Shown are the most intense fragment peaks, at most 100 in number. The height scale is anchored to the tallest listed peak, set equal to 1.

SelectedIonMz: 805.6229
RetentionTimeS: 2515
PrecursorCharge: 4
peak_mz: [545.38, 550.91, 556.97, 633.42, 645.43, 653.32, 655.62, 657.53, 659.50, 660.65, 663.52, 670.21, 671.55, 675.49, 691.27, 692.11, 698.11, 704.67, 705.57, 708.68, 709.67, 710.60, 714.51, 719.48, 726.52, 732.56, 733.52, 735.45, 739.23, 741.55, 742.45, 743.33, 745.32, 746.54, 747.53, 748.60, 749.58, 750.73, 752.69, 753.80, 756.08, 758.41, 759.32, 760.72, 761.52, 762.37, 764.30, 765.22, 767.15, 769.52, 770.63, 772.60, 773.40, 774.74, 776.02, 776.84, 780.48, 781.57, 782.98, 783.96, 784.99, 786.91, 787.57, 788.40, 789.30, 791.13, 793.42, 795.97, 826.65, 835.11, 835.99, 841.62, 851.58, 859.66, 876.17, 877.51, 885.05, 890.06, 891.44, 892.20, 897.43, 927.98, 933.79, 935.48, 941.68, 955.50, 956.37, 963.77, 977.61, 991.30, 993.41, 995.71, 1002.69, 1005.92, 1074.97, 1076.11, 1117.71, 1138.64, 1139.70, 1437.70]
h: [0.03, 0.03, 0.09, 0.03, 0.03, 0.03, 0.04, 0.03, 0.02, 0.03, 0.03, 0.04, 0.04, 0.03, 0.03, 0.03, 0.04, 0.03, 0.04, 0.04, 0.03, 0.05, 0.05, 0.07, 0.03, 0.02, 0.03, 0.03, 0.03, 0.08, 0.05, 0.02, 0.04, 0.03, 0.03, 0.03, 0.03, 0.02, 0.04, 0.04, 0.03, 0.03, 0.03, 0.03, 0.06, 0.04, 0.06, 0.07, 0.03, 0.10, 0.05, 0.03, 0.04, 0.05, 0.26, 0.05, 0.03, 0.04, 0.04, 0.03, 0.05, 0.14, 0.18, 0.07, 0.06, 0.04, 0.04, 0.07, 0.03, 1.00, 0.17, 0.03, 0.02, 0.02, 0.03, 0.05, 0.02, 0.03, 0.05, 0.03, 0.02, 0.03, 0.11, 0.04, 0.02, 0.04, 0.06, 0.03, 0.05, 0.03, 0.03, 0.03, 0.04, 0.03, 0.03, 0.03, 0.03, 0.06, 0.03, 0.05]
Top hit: AAM[Oxidation]FPETLDEGMQIPSTQFDAAHPTNVQR with an M+1 precursor, probability 0.60 or AAM[Oxidation]FPETLDEGMQIPSTQ[Deamidated]FDAAHPTNVQR, probability 0.20 or other, probability 0.20
Measured neutral mass: 3218.462 Da (M+1 peak)
Annotated peaks (first sequence): {"835.11": "y15(2+)", "776.02": "b14(2+)", "556.97": "y15(3+)", "764.30": "b7", "1437.70": "b13", "877.51": "b8"}

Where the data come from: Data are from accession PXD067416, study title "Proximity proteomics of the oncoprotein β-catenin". The sample derives from Homo sapiens. Recorded for this sample: strain: HEK293T; material: cells, streptavidin pull-down of biotinylated proteins; genotype: BioID-CTNNB1 fusion, transient; treatment: biotin; dose: 50 µM biotin; time: 18 h biotin labelling; medium: DMEM with 10% fetal bovine serum. The proteins had been digested by trypsin. Instrument and fragmentation method: LTQ Orbitrap Velos, CID. Fragment m/z values are accurate only to about 0.5.